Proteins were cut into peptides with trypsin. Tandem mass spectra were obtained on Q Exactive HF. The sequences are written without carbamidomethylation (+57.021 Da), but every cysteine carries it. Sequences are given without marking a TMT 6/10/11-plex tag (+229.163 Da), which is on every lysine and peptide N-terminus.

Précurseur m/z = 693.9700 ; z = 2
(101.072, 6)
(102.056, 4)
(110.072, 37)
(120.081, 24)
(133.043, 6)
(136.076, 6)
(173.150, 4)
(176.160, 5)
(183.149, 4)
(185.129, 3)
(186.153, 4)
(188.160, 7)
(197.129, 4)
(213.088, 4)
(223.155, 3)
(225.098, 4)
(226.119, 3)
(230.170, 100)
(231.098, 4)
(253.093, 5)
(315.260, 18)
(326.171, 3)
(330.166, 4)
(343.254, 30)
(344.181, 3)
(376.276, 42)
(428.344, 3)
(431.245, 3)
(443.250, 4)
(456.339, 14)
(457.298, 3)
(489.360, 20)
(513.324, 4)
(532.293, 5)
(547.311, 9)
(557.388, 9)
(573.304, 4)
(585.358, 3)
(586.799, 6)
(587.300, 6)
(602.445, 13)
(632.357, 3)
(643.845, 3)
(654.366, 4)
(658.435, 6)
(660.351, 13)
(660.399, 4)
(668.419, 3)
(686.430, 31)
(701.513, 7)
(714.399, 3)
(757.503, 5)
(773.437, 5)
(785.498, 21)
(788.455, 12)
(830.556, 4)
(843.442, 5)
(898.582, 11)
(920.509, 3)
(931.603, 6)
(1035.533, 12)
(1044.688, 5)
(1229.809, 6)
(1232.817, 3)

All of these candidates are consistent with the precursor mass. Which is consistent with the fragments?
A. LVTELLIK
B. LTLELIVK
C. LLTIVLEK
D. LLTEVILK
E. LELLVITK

D
Matched b and y ions stand at 7 for A, 7 for B, 7 for C, 13 for D and 3 for E.

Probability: 99%
What each peak is: 376.276: y_1 | 489.360: y_2 | 602.445: y_3 | 701.513: y_4 | 830.556: y_5 | 931.603: y_6 | 1044.688: y_7 | 343.254: b_1 | 456.339: b_2 | 557.388: b_3 | 686.430: b_4 | 785.498: b_5 | 898.582: b_6 | 457.298: y_6-H2O++ | 668.419: b_4-H2O | 315.260: a_1 | 428.344: a_2 | 658.435: a_4 | 757.503: a_5 | 326.171: internal LTE-H2O | 330.166: internal TEV | 344.181: internal LTE | 443.250: internal LTEV | 102.056: E immonium | 230.170: intact tag